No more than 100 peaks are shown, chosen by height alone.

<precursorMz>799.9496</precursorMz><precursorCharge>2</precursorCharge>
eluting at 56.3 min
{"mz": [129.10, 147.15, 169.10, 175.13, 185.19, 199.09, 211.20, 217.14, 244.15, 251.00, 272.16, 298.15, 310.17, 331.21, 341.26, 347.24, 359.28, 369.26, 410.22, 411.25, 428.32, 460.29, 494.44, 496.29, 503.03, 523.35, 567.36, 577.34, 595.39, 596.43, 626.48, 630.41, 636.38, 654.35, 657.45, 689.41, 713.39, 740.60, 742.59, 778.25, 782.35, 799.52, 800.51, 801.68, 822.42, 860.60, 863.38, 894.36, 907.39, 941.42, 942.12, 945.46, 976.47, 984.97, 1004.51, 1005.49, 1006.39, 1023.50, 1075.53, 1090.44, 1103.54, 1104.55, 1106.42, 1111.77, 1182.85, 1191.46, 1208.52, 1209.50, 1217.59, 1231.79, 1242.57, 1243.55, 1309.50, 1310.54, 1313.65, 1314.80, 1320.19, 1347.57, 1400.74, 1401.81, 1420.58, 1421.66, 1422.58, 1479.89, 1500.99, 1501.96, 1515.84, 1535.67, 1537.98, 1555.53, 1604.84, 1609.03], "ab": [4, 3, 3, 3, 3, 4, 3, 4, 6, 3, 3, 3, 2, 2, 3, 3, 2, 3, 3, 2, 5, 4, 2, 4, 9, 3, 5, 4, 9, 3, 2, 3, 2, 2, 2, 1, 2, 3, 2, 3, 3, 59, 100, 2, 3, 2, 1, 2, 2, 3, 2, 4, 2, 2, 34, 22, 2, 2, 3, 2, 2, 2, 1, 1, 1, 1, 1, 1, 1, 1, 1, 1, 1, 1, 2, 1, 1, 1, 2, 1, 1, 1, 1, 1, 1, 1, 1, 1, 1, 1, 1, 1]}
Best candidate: TPSPLVPPGSSPLPPR
Confidence: confident, 99%
Molecular formula: C73H119N19O21
Theoretical neutral mass: 1597.8828 Da
Mass error: +1.2 ppm
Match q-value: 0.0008
Neutral mass: 1597.885 Da
Assigned peaks: 175.13 is y1; 199.09 is b2; 272.16 is y2; 369.26 is y3; 496.29 is b5; 503.03 is y10++; 567.36 is a6; 577.34 is b6-H2O; 595.39 is b6; 596.43 is b6 iso1; 657.45 is y13++; 740.60 is y15-H2O++; 907.39 is y9; 1004.51 is y10; 1005.49 is y10 iso1; 1103.54 is y11; 1313.65 is y13; 1314.80 is y13 iso1; 1400.74 is y14; 1401.81 is y14 iso1; 1479.89 is y15-H2O

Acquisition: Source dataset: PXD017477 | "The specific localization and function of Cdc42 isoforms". The material is from Homo sapiens. Recorded for this sample: strain: HEK; material: cell lysate; extract: GFP-Trap immunoprecipitation, on-bead trypsin/LysC digest; time: 2 days after transfection. Protein digestion was performed with trypsin. Instrument and fragmentation method: Orbitrap Fusion, HCD. MS2 resolution: low (0.5 m/z tolerance).